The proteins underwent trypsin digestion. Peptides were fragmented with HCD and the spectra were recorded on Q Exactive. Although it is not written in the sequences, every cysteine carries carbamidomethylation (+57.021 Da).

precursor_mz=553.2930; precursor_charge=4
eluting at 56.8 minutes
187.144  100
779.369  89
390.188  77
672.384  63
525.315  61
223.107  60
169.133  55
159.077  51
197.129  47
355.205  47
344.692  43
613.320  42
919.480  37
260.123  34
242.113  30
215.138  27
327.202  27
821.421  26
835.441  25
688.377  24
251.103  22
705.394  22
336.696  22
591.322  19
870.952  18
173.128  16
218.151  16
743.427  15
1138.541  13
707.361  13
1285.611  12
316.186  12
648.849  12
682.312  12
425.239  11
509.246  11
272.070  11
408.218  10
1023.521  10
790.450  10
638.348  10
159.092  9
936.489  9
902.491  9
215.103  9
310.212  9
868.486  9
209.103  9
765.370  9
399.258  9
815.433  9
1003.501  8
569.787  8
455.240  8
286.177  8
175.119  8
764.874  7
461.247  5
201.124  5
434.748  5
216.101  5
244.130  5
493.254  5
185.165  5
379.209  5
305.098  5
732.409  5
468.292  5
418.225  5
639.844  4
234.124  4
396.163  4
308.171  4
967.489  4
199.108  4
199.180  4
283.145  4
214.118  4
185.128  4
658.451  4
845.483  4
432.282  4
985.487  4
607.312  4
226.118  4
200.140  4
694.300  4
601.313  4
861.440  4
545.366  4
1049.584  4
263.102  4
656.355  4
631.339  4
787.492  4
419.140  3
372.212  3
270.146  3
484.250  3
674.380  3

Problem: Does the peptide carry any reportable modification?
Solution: No reportable modification.

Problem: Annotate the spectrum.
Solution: y2 at 218.151; y3 at 355.205; y4 at 468.292; y5 at 525.315; y6 at 672.384; y6++ at 336.696; y7 at 835.441; y7++ at 418.225; y8 at 936.489; y9 at 1023.521; y10 at 1138.541; y10++ at 569.787; y11 at 1285.611; y12++ at 707.361; y13++ at 764.874; y14++ at 821.421; y15++ at 870.952; y16++ at 919.480; y16+++ at 613.320; b2 at 159.077; b3 at 260.123; y2-H2O at 200.140; y2-NH3 at 201.124; y17-NH3++ at 967.489; b3-H2O at 242.113; internal ATL at 286.177; internal GIH at 308.171; internal LPV at 310.212; internal GIHA at 379.209; internal PVID at 425.239; internal FGIH at 455.240; y13++ M+1 at 765.370

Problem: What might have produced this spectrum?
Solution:
- SATLPVIDKFDSTYFGIHAK (99%)